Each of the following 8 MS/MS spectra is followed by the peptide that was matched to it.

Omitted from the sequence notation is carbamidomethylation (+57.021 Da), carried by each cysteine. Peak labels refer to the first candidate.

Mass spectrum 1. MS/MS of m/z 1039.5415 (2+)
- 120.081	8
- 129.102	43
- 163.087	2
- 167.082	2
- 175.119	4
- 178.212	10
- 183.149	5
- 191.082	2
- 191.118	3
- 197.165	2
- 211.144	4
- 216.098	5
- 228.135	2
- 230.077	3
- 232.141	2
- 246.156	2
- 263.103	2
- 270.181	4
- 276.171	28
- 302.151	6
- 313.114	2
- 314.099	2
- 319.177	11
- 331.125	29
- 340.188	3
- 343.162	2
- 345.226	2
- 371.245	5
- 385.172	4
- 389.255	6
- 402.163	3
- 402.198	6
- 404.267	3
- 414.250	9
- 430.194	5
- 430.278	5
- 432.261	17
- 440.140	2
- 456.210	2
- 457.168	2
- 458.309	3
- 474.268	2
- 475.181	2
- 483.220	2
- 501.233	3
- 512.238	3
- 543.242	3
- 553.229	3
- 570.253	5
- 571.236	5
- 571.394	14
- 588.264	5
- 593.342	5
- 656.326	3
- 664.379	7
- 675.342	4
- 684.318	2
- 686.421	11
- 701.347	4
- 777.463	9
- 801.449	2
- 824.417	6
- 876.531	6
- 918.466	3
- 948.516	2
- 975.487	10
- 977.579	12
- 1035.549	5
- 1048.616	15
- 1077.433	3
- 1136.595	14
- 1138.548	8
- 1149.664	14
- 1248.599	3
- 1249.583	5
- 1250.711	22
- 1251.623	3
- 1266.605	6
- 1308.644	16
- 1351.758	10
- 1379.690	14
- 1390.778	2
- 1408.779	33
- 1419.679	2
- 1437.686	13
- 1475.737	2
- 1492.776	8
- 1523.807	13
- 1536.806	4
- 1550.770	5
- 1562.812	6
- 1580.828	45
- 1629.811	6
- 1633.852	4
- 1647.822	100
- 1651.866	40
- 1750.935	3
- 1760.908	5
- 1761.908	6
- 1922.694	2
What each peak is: 120.08 = imm F, 175.12 = y1+, 232.14 = y2+, 340.19 = PLE internal, 345.23 = y3+, 458.31 = y4+, 512.24 = PLEGD internal, 571.39 = y5+, 686.42 = y6+, 801.45 = y7+, 824.42 = y15++, 948.52 = y8+, 1035.55 = y9+, 1136.60 = y10+, 1251.62 = y11+, 1308.64 = y12+, 1419.68 = y13-H2O+, 1437.69 = y13+, 1550.77 = y14+, 1629.81 = y15-H2O+, 1647.82 = y15+, 1760.91 = y16+, 1761.91 = y16+ isotope
Rank 1: [+42.0106]-FKIPLEGDTSFDDILLGR (near certain)
Calculated mass: 2077.0732 Da | Precursor error: -2.3 ppm

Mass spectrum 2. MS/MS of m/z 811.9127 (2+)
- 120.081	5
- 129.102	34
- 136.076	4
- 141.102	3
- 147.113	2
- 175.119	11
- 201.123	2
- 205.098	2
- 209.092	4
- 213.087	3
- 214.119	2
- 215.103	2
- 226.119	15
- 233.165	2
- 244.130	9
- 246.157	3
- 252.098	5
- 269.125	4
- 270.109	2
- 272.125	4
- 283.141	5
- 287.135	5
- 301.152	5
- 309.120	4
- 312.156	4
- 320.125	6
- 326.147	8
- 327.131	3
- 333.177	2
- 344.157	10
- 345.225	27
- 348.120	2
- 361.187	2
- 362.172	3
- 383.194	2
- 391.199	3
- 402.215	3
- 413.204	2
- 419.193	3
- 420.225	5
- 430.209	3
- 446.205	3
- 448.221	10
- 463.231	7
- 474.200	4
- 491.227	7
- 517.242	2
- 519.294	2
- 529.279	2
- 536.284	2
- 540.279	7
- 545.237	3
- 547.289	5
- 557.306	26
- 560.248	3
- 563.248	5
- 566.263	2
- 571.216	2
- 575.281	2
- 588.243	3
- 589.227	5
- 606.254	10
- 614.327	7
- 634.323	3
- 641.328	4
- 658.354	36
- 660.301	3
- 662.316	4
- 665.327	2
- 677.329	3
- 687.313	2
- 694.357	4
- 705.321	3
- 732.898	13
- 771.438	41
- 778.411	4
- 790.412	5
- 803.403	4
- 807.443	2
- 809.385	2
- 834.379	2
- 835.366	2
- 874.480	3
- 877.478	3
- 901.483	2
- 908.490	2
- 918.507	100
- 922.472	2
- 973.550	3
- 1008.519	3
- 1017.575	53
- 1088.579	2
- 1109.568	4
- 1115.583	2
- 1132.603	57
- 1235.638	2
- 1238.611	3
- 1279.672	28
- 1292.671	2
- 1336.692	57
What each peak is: 120.08 = imm F, 175.12 = y1+, 205.10 = GF internal, 213.09 = PD internal, 215.10 = DV internal, 246.16 = y2+, 312.16 = PDV internal, 320.13 = GFD internal, 345.23 = y3+, 362.17 = FDV internal, 383.19 = PDVA internal, 413.20 = TPDV internal, 419.19 = GFDV internal, 448.22 = KGFD internal, 540.28 = y5-NH3+, 557.31 = y5+, 641.33 = y6-NH3+, 658.35 = y6+, 732.90 = y13++, 771.44 = y7+, 901.48 = y8-NH3+, 918.51 = y8+, 1017.58 = y9+, 1115.58 = y10-NH3+, 1132.60 = y10+, 1279.67 = y11+, 1336.69 = y12+
Rank 1: [+42.0106]-DKGFDVFITPDVAR with an M+1 precursor (near certain)
Calculated mass: 1620.8148 Da

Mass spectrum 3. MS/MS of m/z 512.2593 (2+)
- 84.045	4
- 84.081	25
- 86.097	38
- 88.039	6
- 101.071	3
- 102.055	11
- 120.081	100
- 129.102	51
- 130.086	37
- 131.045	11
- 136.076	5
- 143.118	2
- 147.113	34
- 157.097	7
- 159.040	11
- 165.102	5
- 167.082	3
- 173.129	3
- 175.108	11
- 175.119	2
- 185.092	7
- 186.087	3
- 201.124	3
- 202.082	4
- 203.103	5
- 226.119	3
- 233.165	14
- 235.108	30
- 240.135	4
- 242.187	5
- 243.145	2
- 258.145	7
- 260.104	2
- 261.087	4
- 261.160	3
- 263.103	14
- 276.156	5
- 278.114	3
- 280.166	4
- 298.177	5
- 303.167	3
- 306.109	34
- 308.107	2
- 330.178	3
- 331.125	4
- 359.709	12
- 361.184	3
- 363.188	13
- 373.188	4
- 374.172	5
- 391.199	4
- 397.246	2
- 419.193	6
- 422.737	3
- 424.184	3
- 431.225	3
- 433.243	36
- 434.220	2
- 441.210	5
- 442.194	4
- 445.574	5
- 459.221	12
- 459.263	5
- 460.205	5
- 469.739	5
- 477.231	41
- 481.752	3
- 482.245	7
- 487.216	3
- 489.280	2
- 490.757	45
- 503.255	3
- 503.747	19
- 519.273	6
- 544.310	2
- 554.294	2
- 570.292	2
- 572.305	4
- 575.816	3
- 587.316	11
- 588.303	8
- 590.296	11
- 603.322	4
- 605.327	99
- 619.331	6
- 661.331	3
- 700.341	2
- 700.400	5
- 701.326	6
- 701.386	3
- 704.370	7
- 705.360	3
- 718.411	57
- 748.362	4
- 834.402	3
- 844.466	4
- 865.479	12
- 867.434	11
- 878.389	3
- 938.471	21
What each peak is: 84.05 = imm E-H2O, 84.08 = imm K-NH3, 86.10 = imm L/I, 88.04 = imm D, 102.06 = imm E, 120.08 = imm F, 129.10 = y1-H2O+, 130.09 = y1-NH3+, 147.11 = y1+, 202.08 = NS internal, 233.17 = FI-CO internal, 242.19 = IK internal, 243.15 = KN internal, 258.15 = y2-H2O+, 261.16 = FI internal, 276.16 = y2+, 303.17 = y5++, 330.18 = KNS internal, 331.13 = NSE internal, 359.71 = y6++, 363.19 = y3+, 433.24 = y7++, 459.22 = y4-H2O+, 460.21 = y4-NH3+, 477.23 = y4+, 587.32 = y5-H2O+, 588.30 = y5-NH3+, 605.33 = y5+, 700.40 = y6-H2O+, 701.39 = y6-NH3+, 718.41 = y6+, 865.48 = y7+
Rank 1: [+42.0106]-DFIKNSEK with an M+1 precursor (very likely)
Calculated mass: 1021.5080 Da

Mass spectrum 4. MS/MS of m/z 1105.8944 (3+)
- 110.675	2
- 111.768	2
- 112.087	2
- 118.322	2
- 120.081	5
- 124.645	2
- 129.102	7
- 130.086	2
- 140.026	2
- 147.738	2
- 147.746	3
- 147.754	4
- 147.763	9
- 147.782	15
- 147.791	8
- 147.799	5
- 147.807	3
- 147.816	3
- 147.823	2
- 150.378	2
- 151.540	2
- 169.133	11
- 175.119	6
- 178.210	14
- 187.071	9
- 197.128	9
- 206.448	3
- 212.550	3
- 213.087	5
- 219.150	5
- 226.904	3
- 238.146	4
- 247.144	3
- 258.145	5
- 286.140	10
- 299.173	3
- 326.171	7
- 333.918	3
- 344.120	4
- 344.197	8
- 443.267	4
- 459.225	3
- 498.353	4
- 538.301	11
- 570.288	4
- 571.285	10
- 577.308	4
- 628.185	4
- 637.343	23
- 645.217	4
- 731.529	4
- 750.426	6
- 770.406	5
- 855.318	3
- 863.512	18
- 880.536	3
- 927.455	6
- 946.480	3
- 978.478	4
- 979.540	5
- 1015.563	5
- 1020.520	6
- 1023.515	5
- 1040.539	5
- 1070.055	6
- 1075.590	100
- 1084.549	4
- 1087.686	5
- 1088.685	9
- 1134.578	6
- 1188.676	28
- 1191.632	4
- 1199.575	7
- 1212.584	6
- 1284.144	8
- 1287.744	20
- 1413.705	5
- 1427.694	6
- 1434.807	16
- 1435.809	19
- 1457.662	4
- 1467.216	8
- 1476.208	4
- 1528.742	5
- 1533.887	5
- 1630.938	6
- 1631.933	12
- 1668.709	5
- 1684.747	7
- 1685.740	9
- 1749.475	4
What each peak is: 112.09 = imm R-NH3, 120.08 = imm F, 169.13 = PV-CO internal, 175.12 = y1+, 187.07 = a2+, 197.13 = PV internal, 213.09 = DP internal, 219.15 = VF-CO internal, 247.14 = VF internal, 258.15 = EK internal, 286.14 = b5++, 326.17 = IPD internal, 344.20 = PVF internal, 443.27 = PVFV internal, 459.23 = DPVF internal, 538.30 = y9++, 571.29 = b5+, 637.34 = y5+, 750.43 = y6+, 863.51 = y7+, 927.46 = b8+, 1023.52 = b9-NH3+, 1040.54 = b9+, 1075.59 = y9+, 1188.68 = y10+, 1212.58 = b11+, 1287.74 = y11+, 1413.71 = y25-NH3++, 1434.81 = y12+, 1435.81 = y12+ isotope, 1533.89 = y13+, 1630.94 = y14+, 1631.93 = y14+ isotope, 1684.75 = b15+, 1685.74 = b15+ isotope
Rank 1: [+42.0106]-N[+0.9840]GEKVEINIGDNENDPVFVIPDILPHLDR with an M+1 precursor (very likely); or [+42.0106]-NGEKVEIN[+0.9840]IGDNENDPVFVIPDILPHLDR with an M+1 precursor (long shot)
The doubt is over which residue is modified.
Calculated mass: 3313.6467 Da

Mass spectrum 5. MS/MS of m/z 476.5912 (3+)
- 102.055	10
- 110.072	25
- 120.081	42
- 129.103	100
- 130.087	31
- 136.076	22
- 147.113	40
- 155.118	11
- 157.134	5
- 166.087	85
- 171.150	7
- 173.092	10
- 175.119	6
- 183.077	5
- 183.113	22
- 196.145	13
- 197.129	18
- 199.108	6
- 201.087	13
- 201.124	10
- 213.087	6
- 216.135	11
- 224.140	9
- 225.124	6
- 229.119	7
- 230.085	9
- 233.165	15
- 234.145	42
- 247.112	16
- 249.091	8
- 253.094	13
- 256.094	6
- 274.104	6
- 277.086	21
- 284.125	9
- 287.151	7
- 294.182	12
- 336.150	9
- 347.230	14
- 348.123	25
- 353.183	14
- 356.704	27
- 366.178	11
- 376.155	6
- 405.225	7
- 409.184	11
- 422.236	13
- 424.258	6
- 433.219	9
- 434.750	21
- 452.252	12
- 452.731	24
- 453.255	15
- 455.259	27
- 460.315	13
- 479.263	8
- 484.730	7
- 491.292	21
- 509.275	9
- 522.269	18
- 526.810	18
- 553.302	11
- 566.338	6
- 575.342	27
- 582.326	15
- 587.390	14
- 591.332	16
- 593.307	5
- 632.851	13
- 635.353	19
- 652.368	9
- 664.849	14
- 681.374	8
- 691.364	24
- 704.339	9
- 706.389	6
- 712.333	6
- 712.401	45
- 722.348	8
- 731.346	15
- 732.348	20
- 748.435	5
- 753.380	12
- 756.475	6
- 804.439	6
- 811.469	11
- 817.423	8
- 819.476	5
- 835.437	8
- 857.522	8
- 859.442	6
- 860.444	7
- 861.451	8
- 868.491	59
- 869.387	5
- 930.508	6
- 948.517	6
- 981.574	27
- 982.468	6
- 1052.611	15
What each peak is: 102.06 = imm E, 110.07 = imm H, 129.10 = y1-H2O+, 130.09 = y1-NH3+, 147.11 = y1+, 183.11 = b2-CH4SO+, 216.14 = y2-H2O+, 234.15 = y2+, 247.11 = b2+, 347.23 = y3+, 348.12 = M[+15.9949]EA internal, 356.70 = y6++, 366.18 = HDI internal, 376.16 = b3+, 409.18 = GVHD internal, 434.75 = y8++, 455.26 = p-CH4SO+++, 460.32 = y4+, 479.26 = HDIL internal, 484.73 = b9++, 491.29 = y9++, 526.81 = y10++, 553.30 = b6-CH4SO+, 575.34 = y5+, 582.33 = y11-H2O++, 591.33 = y11++, 632.85 = y12-CH4SO++, 652.37 = b7-CH4SO+, 664.85 = y12++, 712.40 = y6+, 811.47 = y7+, 868.49 = y8+, 981.57 = y9+, 1052.61 = y10+
Rank 1: VM[+15.9949]EALGVHDILSK (near certain)
Calculated mass: 1426.7490 Da | Precursor error: +1.9 ppm

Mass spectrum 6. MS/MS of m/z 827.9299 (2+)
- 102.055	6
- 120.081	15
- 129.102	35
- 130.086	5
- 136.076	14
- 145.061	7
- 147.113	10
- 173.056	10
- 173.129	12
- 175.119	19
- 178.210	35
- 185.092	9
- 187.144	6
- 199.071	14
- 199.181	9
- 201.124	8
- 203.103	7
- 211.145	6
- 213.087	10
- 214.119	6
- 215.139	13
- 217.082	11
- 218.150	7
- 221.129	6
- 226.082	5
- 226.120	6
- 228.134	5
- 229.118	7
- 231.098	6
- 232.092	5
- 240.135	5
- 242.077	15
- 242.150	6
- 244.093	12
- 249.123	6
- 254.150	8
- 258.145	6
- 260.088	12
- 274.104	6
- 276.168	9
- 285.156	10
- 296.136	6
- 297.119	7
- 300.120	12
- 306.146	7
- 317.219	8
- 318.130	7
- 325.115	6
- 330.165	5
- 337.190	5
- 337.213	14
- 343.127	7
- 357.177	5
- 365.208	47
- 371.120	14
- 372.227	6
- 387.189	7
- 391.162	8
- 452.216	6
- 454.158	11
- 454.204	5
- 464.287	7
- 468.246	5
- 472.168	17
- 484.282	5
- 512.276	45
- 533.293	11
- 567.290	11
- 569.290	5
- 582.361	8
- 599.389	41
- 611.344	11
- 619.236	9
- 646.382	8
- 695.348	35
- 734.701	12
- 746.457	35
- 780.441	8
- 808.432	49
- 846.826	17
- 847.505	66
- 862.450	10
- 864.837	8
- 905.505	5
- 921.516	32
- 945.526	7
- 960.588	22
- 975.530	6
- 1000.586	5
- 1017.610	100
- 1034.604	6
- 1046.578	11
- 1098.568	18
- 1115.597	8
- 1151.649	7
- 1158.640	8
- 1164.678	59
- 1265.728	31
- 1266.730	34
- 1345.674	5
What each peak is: 102.06 = imm E, 120.08 = imm F, 145.06 = a2+, 173.06 = b2+, 175.12 = y1+, 232.09 = a3+, 242.08 = b3-H2O+, 260.09 = b3+, 274.10 = GSE internal, 276.17 = y2+, 300.12 = SET-H2O internal, 306.15 = TFG internal, 318.13 = SET internal, 371.12 = b4-H2O+, 372.23 = y3-NH3+, 472.17 = b5-H2O+, 582.36 = y5-NH3+, 599.39 = y5+, 619.24 = b6-H2O+, 746.46 = y6+, 847.51 = y7+, 960.59 = y8+, 1000.59 = y9-NH3+, 1017.61 = y9+, 1164.68 = y10+, 1265.73 = y11+, 1266.73 = y11+ isotope
Rank 1: N[+0.9840]GSETFGLTFPLITR with an M+1 precursor (near certain)
Calculated mass: 1652.8410 Da

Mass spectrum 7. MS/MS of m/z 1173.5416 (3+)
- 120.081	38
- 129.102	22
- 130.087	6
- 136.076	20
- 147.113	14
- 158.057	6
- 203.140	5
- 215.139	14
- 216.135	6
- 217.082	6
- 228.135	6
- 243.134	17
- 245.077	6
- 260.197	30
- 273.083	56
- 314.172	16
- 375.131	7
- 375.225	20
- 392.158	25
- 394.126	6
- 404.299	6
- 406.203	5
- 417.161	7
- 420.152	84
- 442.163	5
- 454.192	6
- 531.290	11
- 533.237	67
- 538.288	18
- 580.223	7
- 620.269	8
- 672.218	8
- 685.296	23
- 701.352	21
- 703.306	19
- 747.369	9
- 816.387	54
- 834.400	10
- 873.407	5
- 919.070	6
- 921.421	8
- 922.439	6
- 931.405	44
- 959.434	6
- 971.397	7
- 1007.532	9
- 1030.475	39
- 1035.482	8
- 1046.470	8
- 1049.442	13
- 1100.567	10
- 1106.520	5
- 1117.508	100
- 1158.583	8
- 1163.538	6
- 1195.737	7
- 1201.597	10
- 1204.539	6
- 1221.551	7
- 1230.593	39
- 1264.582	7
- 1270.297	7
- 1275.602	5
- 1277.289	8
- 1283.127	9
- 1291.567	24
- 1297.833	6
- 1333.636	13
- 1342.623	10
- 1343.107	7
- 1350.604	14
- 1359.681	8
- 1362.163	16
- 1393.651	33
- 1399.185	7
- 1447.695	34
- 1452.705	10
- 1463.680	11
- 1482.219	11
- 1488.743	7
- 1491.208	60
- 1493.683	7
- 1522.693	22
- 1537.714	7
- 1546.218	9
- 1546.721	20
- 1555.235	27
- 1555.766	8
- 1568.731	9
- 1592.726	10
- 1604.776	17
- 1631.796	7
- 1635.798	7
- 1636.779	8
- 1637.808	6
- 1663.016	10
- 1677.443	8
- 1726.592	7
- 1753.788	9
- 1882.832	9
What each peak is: 120.08 = imm F, 129.10 = y1-H2O+, 130.09 = y1-NH3+, 136.08 = imm Y, 147.11 = y1+, 215.14 = TL internal, 216.14 = SK internal, 243.13 = EL internal, 245.08 = a2+, 260.20 = y2+, 375.23 = y3+, 394.13 = DDY internal, 406.20 = LEY internal, 417.16 = SVDD internal, 420.15 = b3+, 442.16 = DYY internal, 533.24 = b4+, 538.29 = y4+, 620.27 = b5+, 701.35 = y5+, 703.31 = b6-H2O+, 816.39 = y6+, 834.40 = b7+, 921.42 = b8+, 922.44 = b8+ isotope, 931.41 = y7+, 1030.48 = y8+, 1117.51 = y9+, 1230.59 = y10+, 1333.64 = y24-H2O++, 1342.62 = y24++, 1343.11 = b25-NH3++, 1393.65 = y11+, 1399.19 = y25++, 1452.71 = b14+, 1522.69 = y12+, 1635.80 = y13+, 1636.78 = y13+ isotope, 1637.81 = y13+ 2nd isotope, 1753.79 = b17+, 1882.83 = b18+
Rank 1: [+42.0106]-N[+0.9840]DFISTLSSASSKADADELEYLSVDDYYDLK with an M+1 precursor (near certain)
Calculated mass: 3516.5832 Da

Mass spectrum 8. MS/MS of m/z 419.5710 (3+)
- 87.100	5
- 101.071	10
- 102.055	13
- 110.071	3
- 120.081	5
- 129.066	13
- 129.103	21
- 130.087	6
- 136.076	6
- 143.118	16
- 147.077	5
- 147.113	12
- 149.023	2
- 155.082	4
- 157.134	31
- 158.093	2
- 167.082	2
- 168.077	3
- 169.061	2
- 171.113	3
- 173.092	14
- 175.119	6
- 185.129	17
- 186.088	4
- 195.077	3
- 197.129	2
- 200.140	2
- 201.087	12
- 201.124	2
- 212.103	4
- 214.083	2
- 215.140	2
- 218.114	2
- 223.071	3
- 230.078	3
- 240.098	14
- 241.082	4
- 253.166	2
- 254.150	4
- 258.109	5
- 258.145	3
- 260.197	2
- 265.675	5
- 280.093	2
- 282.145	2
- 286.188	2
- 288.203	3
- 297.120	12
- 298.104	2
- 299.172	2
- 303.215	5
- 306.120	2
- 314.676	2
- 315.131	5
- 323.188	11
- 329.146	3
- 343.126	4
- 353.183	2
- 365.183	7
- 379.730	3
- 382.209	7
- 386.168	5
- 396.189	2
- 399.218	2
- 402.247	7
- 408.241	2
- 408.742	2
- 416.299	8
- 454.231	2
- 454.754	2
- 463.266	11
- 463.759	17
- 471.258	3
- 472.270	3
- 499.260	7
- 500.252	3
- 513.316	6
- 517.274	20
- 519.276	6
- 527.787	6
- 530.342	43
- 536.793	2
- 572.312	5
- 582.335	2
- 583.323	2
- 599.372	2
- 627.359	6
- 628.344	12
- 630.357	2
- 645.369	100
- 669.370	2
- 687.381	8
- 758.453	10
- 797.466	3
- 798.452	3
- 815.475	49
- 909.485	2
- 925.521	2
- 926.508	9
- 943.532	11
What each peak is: 101.07 = imm Q, 102.06 = imm E, 129.10 = y1-H2O+, 130.09 = y1-NH3+, 143.12 = GI-CO internal, 147.11 = y1+, 157.13 = a2+, 158.09 = QG-CO internal, 171.11 = GI internal, 173.09 = AE-CO internal, 185.13 = b2+, 186.09 = QG internal, 200.14 = y3-NH3++, 201.09 = AE internal, 230.08 = N[+0.9840]N internal, 240.10 = EQ-H2O internal, 258.11 = EQ internal, 265.68 = y4++, 286.19 = y2-NH3+, 297.12 = EQG-H2O internal, 299.17 = QGI internal, 303.22 = y2+, 314.68 = y5-NH3++, 315.13 = EQG internal, 323.19 = y5++, 329.15 = AEQ internal, 379.73 = y6++, 386.17 = AEQG internal, 408.24 = y7++, 416.30 = y3+, 463.76 = y8-NH3++, 472.27 = y8++, 499.26 = N[+0.9840]NLR internal, 513.32 = y4-NH3+, 527.79 = y9-H2O++, 530.34 = y4+, 536.79 = y9++, 572.31 = y10++, 628.34 = y5-NH3+, 645.37 = y5+, 758.45 = y6+, 798.45 = y7-NH3+, 815.48 = y7+, 926.51 = y8-NH3+, 943.53 = y8+
Rank 1: LAEQGIN[+0.9840]NLRK (near certain)
Calculated mass: 1255.6884 Da | Precursor error: +2.2 ppm

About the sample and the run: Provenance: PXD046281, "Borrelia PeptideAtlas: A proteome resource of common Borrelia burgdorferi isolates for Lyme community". The analysed material came from Borreliella burgdorferi. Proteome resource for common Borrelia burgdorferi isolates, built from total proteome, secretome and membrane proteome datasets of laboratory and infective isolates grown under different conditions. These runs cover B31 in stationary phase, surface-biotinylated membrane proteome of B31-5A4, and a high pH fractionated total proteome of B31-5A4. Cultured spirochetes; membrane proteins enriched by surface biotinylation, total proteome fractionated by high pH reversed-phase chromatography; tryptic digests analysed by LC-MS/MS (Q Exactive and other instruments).